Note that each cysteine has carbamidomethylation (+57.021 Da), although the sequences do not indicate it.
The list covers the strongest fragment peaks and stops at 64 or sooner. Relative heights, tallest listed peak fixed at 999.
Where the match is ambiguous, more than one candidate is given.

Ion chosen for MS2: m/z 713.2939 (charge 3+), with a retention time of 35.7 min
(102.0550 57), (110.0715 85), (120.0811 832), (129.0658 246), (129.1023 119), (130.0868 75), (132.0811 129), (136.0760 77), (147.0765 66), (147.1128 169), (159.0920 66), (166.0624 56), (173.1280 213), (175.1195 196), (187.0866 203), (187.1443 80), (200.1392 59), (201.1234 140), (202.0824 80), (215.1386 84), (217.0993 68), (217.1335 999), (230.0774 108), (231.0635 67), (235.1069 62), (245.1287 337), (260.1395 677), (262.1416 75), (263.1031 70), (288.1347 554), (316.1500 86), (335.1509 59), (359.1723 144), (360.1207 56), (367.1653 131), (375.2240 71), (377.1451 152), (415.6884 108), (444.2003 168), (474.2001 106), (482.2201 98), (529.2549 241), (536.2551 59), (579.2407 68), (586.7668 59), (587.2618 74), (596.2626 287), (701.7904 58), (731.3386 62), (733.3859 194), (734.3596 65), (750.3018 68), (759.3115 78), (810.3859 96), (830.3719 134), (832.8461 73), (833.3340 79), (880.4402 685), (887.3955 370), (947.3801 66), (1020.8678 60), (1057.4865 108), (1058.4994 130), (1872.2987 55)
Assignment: PFNDFDDDDGLGPHNFCR - near certain, 99%
Mods: only the fixed ones
Calculated mass: 2136.8596 Da
Precursor error: +0.1 ppm
Bonds covered: 14 of 17
Source protein: trypsin (habp2, A0A1S3N3C0)
Location: 236-253
Precursor neutral mass: 2136.860 Da
Residues whose order the peaks leave open: P1-F2, G10-L11
Peak identities:
175.1195 y(1)+
335.1509 y(2)+
482.2201 y(3)+
596.2626 y(4)+
367.1653 y(5)++
830.3719 y(6)+
415.6884 y(6)++
887.3955 y(7)+
444.2003 y(7)++
529.2549 y(9)++
586.7668 y(10)++
701.7904 y(12)++
759.3115 y(13)++
832.8461 y(14)++
947.3801 y(16)++
245.1287 b(2)+
359.1723 b(3)+
474.2001 b(4)+
579.2407 y(4)-NH3+
750.3018 y(13)-H2O++
217.1335 a(2)+
202.0824 internal ND-CO
230.0774 internal ND
231.0635 internal DD
235.1069 internal DF-CO
263.1031 internal DF
377.1451 internal FND
110.0715 H immonium
120.0811 F immonium

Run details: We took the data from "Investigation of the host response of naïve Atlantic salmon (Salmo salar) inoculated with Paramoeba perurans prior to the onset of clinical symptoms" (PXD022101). Origin (species): Salmo salar. Recorded for this sample: material: blood serum. The protease used was trypsin. MS instrument: Q Exactive | fragmentation: HCD.